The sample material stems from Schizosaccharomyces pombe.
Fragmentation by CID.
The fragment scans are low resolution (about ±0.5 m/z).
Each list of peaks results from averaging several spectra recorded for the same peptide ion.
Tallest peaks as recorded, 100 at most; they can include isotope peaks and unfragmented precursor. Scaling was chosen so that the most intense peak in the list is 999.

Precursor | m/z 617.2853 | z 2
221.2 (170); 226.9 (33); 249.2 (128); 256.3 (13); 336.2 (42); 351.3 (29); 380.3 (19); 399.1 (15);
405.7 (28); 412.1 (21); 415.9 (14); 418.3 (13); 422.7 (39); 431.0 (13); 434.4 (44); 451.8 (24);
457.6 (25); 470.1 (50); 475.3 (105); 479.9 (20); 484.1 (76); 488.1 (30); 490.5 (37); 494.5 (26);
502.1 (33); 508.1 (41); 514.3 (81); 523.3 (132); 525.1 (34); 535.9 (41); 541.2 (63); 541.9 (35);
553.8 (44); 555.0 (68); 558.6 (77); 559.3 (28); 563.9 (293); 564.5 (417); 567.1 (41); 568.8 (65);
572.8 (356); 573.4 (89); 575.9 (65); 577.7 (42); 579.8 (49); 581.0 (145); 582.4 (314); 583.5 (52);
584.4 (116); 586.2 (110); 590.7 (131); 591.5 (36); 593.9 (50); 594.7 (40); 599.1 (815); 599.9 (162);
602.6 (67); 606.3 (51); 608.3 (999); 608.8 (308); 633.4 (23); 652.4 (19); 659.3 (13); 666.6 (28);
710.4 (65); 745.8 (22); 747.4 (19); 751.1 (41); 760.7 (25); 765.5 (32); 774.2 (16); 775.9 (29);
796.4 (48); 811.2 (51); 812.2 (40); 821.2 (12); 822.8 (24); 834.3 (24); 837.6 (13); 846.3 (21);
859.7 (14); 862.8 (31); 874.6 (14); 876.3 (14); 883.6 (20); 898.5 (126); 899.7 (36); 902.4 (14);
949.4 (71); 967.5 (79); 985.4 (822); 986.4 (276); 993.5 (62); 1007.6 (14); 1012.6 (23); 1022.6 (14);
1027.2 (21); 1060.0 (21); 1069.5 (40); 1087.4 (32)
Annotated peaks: 221.2 a2, 249.2 b2, 336.2 b3, 351.3 y3, 608.3 parent-H2O++, 710.4 y6, 898.5 y8, 967.5 y9-H2O, 985.4 y9, 986.4 y9 M+1, 1069.5 b10-H2O, 1087.4 b10
Peptide: TFSSTETEGFK (confident, 99%)
Molecular formula: C54H80N12O21 | Protein: Uncharacterized protein C30D11.11 (SPAC30D11.11, Q09910) | Residues: 6-16 | Species: Schizosaccharomyces pombe | Order taken from the database: T1-F2, S4-T5, E6-E8, G9-F10